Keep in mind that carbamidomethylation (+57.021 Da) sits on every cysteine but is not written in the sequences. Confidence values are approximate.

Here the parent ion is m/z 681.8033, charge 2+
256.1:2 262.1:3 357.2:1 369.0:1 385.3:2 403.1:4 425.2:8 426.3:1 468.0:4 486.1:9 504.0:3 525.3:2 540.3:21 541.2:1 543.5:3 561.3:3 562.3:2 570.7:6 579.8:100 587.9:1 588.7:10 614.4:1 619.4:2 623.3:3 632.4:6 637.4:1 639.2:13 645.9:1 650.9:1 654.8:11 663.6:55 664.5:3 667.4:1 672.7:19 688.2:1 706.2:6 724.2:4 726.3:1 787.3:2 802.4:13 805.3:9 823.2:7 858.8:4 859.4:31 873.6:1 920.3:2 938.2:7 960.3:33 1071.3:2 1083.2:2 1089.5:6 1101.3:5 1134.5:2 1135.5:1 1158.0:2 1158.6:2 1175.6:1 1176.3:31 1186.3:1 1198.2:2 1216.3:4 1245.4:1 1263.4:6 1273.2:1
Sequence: VSSETGYVDYDK (almost certain)
Calculated monoisotopic mass: 1361.5987 Da; Matched intensity: 74%; Cleavages seen: 11 of 11; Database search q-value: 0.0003
Peak labels: y2 at 262.1 | b4 at 403.1 | y3 at 425.2 | y3+i at 426.3 | b5-18 at 486.1 | b5 at 504.0 | y4 at 540.3 | y4+i at 541.2 | b6 at 561.3 | y10-18(2+) at 579.8 | y10(2+) at 588.7 | y11-18(2+) at 623.3 | y11(2+) at 632.4 | y5 at 639.2 | prec-18(2+) at 672.7 | b7-18 at 706.2 | b7 at 724.2 | y6 at 802.4 | b8-18 at 805.3 | b8 at 823.2 | y7 at 859.4 | b9 at 938.2 | y8 at 960.3 | b10-18 at 1083.2 | y9 at 1089.5 | b10 at 1101.3 | y10 at 1176.3 | b11 at 1216.3 | y11 at 1263.4

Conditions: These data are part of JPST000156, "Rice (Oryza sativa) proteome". Sample species: Oryza sativa. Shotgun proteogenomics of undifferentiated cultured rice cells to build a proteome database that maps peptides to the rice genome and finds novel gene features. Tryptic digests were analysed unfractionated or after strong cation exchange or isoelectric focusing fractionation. Recorded for this sample: material: undifferentiated cultured cells; extract: tryptic digest; fraction: IEF fraction 1. Protease: trypsin. The mass spectrometer used for acquisition was LTQ Orbitrap. The fragment scans are low resolution (about ±0.5 m/z).